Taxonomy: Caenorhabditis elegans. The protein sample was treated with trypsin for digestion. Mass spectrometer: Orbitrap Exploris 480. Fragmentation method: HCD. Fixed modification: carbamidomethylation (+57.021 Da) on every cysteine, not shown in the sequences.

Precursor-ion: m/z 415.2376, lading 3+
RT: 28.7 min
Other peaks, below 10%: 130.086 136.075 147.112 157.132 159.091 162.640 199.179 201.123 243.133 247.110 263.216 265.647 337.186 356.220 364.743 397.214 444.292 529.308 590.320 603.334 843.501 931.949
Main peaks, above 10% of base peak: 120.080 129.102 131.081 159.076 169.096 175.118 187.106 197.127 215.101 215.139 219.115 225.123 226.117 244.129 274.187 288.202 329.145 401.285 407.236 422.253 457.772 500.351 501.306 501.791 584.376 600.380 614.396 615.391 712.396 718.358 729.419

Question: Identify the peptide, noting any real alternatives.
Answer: ELSADKVGGLVR
ID confidence: 0.99

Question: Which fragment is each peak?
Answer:
501.306,y5
600.380,y6
175.118,y1
215.139,a2
457.772,y9^2
422.253,y8^2
225.123,b2-H2O
274.187,y2
243.133,b2
364.743,y7^2
444.292,y4
843.501,y8

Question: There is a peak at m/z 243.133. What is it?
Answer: The ion observed at m/z 243.133 is b2. It represents the first 2 residues (EL), charge 1+.